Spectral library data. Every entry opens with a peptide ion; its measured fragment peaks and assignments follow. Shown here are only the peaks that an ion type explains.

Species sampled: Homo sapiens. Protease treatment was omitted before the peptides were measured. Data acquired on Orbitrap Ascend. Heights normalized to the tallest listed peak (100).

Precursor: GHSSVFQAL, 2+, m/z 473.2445
110.071 8 H immonium
120.081 80 F immonium
132.102 47 y1
195.088 21 b2
203.139 61 y2
276.134 23 FQ internal
308.148 18 b6(2+)
351.142 9 b4-H2O
369.152 11 b4
440.227 13 a5
450.210 59 b5-H2O
468.220 75 b5
587.292 23 a6
597.278 23 b6-H2O
615.289 80 b6
725.339 23 b7-H2O
726.328 7 b7-NH3
743.350 100 b7
796.371 17 b8-H2O
797.362 10 b8-NH3
814.384 41 b8
Conf.: 99%

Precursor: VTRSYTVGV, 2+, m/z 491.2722
136.076 14 Y immonium
175.108 38 y2
690.351 32 b6-H2O
708.369 53 b6
763.413 10 y7-H2O
779.442 37 a7
807.436 100 b7
864.459 44 b8
882.468 63 y8
Conf.: 99%